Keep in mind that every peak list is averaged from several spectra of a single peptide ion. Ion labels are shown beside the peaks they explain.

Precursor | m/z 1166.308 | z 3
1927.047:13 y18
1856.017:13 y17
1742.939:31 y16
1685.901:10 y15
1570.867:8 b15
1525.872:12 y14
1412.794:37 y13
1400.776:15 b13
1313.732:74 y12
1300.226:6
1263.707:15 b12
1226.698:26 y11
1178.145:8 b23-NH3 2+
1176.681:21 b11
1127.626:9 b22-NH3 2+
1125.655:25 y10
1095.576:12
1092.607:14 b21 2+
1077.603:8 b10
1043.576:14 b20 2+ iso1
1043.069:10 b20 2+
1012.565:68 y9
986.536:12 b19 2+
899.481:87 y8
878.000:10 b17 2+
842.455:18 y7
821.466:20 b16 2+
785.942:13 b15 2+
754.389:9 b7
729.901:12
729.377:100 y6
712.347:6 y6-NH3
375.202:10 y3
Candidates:
1) DLPQGSRPLLVSHGIALGC(cam)LVSTILGLPAWAER (prob. 99%)
Chemical formula: C157H258N44O44S; Cleavages seen: 19 of 32; From protein: Probable phosphoglycerate mutase GpmB (gpmB, P0A7A2); Order not shown by the fragments: D1-R7, P8-L10, G14-I15, P28-W30, A31-R33

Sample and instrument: This one is from Escherichia coli. The peptide ions were fragmented by HCD.